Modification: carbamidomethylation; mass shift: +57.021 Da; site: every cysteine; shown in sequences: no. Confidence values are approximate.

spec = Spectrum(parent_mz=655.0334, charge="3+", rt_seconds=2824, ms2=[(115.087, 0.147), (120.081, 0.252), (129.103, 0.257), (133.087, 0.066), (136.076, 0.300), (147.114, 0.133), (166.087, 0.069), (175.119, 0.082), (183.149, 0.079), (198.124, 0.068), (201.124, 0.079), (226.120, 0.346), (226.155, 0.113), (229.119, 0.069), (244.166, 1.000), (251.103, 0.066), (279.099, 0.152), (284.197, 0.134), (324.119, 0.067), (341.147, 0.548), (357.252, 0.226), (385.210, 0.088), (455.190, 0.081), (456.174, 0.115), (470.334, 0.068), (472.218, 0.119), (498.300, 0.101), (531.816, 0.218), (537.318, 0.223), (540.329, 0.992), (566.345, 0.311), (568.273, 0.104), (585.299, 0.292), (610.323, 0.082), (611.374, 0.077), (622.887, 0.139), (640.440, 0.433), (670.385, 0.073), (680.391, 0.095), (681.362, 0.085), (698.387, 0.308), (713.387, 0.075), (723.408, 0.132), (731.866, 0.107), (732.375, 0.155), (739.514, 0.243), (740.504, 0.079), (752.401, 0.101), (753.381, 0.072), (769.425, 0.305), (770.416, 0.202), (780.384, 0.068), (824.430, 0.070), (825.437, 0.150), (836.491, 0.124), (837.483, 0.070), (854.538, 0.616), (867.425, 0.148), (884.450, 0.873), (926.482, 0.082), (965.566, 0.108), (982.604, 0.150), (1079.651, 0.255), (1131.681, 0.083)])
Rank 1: NGGKDLLADPQDVGLLLPK
Probability: 99%
Molecular formula: C87H147N23O28; Mass error: -0.1 ppm; Explained intensity: 70%; Protein match: Gastric triacylglycerol lipase (LIPF, P07098); Position in protein: 339-357; Measured neutral mass: 1962.078 Da; Residues the ladder does not order: N1-D5, G14-L15
What each peak is: y1-H2O = 129.103; y1 = 147.114; PQ-CO internal = 198.124; DL-CO internal = 201.124; PQ internal = 226.120; y2-H2O = 226.155; DL internal = 229.119; y2 = 244.166; GLL internal = 284.197; DPQ internal = 341.147; y3 = 357.252; DVGL internal = 385.210; b5-NH3 = 455.190; DPQD internal = 456.174; y4 = 470.334; b5 = 472.218; y10-NH3²⁺ = 531.816; y10²⁺ = 540.329; b6-NH3 = 568.273; b6 = 585.299; PQDVGL internal = 610.323; y6 = 640.440; b7-NH3 = 681.362; b7 = 698.387; y7 = 739.514; b8-NH3 = 752.401; b8 = 769.425; y8 = 854.538; b9-NH3 = 867.425; b9 = 884.450; y9-NH3 = 965.566; y9 = 982.604; y10 = 1079.651

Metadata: The sample under study is from Homo sapiens. Dissociation method: HCD.